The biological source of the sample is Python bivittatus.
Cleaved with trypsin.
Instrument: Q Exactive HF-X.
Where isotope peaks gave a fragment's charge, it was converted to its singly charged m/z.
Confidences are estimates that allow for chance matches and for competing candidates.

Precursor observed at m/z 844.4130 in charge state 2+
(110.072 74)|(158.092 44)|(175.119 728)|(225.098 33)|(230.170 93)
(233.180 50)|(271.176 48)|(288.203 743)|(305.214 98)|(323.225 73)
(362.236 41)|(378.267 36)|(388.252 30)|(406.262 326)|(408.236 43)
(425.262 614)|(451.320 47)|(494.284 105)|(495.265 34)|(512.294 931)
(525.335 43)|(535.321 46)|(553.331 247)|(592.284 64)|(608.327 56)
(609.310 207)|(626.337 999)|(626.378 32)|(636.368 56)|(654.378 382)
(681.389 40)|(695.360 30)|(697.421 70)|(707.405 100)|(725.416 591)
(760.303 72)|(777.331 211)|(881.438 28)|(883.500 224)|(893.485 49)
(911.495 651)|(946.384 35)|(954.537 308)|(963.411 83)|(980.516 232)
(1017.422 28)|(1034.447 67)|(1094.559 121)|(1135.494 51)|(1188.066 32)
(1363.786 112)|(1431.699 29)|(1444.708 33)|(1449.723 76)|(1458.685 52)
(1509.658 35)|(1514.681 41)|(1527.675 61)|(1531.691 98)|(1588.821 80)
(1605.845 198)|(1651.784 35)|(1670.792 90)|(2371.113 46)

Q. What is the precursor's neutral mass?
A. The expression (m/z − 1.00728) × 2 evaluates to 1686.811 Da.

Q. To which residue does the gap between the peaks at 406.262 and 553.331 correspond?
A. The observed gap, 147.069, agrees with the residue mass of phenylalanine (F), 147.068.

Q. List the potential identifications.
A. (+304.21)-TFTAWC(+47.98)NSHLR (good, 90%)

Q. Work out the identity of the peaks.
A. 626.337 (y5); 512.294 (y4); 288.203 (y2); 175.119 (y1); 911.495 (b5); 425.262 (y3); 725.416 (b4); 654.378 (b3); 406.262 (b1); 553.331 (b2); 883.500 (a5); 777.331 (y6); 609.310 (y5-NH3); 494.284 (y4-H2O); 707.405 (b4-H2O); 305.214 (intact tag); 963.411 (y7); 110.072 (H immonium); 760.303 (y6-NH3); 697.421 (a4); 1034.447 (y8); 608.327 (y5-H2O); 636.368 (b3-H2O); 1135.494 (y9); 893.485 (b5-H2O); 271.176 (y2-NH3); 535.321 (b2-H2O); 158.092 (y1-NH3); 408.236 (y3-NH3); 525.335 (a2); 378.267 (a1); 946.384 (y7-NH3); 495.265 (y4-NH3); 225.098 (int(SH)); 626.378 (a3); 1017.422 (y8-NH3)